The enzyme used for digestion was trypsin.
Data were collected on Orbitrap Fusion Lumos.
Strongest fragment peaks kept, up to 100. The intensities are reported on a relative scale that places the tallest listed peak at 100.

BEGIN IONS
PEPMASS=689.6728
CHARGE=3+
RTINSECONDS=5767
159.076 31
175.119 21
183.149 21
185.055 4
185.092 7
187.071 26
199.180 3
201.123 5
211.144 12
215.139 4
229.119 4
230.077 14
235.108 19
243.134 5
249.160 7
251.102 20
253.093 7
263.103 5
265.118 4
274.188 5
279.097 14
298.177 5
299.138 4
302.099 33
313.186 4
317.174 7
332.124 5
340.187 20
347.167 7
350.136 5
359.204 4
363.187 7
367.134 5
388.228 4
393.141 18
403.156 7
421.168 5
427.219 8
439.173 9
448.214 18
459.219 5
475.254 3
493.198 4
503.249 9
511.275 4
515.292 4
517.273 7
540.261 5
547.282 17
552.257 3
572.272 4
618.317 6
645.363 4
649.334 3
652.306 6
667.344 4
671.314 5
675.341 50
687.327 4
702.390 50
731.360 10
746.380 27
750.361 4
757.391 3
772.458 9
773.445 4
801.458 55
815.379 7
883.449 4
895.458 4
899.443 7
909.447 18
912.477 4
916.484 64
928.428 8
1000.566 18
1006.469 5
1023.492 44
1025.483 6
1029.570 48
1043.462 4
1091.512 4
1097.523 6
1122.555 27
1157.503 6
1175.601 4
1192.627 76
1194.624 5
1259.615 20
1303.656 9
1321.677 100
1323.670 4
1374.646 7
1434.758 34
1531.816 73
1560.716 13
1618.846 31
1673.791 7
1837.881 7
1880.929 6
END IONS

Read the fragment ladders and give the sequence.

The precursor is at m/z 689.6728, its charge is 3+, and its neutral mass is 2065.997 Da.

Start at 19.018 (water plus a proton) and follow the y series from the C-terminus:
y1 175.119: +156.101 = R
y2 274.188: +99.069 = V
y3 388.228: +114.040 = N
y4 517.273: +129.045 = E
y5 645.363: +128.090 = K
y6 702.390: +57.027 = G
y7 801.458: +99.068 = V
y8 916.484: +115.026 = D
y9 1029.570: +113.086 = L/I
y10 1192.627: +163.057 = Y
y11 1321.677: +129.050 = E
y12 1434.758: +113.081 = L/I
y13 1531.816: +97.058 = P
y14 1618.846: +87.030 = S
y16 1880.929: +262.083 = a gap, perhaps D + F, or M + M
The last y ion falls 186.07 short of MH+, which corresponds to a gap, perhaps W, or A + D, or E + G

Stepping through the b ions from the N-terminus, beginning from a proton (1.007):
b ion 187.071: +186.064 = a gap, perhaps W, or A + D, or E + G
b ion 302.099: +115.028 = D

Joining the ladders at b 302.099 and y 1618.846: 147.07 = F

Putting the steps together: <186.064>DFSPLEYLDVGKENVR. This is not a full sequence. Leu and Ile weigh the same, so both are written L.

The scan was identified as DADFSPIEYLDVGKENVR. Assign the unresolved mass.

186.064 Da is DA, whose residues add up to 186.064.
The whole peptide comes to 2065.996 Da, against 2065.997 measured.

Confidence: 0.99
Peaks accounted for:
175.119  y1
274.188  y2
388.228  y3
517.273  y4
645.363  y5
702.390  y6
801.458  y7
916.484  y8
1029.570  y9
515.292  y9(2+)
1192.627  y10
1321.677  y11
1434.758  y12
1531.816  y13
1618.846  y14
883.449  y15(2+)
1880.929  y16
187.071  b2
302.099  b3
1175.601  y10-NH3
1303.656  y11-H2O
159.076  a2
183.149  int PI-CO
185.092  int SP
201.123  int LD-CO
211.144  int PI
215.139  int IE-CO
229.119  int LD
235.108  int FS
243.134  int IE
263.103  int DF
298.177  int SPI
332.124  int DFS-H2O
340.187  int PIE
350.136  int DFS
427.219  int SPIE
503.249  int PIEY
731.360  int PIEYLD